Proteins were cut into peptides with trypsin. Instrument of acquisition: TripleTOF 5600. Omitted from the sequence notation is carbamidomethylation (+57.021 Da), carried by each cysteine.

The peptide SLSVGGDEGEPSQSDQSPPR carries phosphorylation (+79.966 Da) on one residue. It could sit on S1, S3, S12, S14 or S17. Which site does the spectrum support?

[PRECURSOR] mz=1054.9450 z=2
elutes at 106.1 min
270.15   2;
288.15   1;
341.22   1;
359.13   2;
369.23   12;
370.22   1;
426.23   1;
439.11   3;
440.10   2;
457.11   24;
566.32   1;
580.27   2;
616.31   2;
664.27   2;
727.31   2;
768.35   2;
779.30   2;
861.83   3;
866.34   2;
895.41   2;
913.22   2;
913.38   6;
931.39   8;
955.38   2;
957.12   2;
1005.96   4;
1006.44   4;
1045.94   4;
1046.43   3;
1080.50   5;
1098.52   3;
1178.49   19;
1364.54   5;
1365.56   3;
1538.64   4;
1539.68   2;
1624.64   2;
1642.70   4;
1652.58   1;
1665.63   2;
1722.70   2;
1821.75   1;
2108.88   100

For y5 at 664.27 and y6 at 779.30, S17 gives a match and placement on S14 gives none. A modification at S17 accounts for y5 at 664.27, y6 at 779.30 and y7 at 866.34, whereas one at S12 does not. A modification at S17 accounts for b10 at 931.39, y10 at 1178.49 and y12 at 1364.54, whereas one at S3 does not. Site assignment: S17 (SLSVGGDEGEPSQSDQS[+79.9663]PPR).

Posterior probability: 98%
Fragment annotation: {"b3-H2O": 270.15, "b3": 288.15, "y3": 369.23, "b5-H2O": 426.23, "b7": 616.31, "y5": 664.27, "y6": 779.30, "y16^2": 861.83, "y7": 866.34, "b10-H2O": 913.38, "b10": 931.39, "prec-H3PO4^2": 1005.96, "prec-H2O^2": 1045.94, "prec-NH3^2": 1046.43, "y10-H3PO4": 1080.50, "y10": 1178.49, "y12": 1364.54, "b17-H3PO4": 1642.70, "y15": 1665.63, "y17": 1821.75}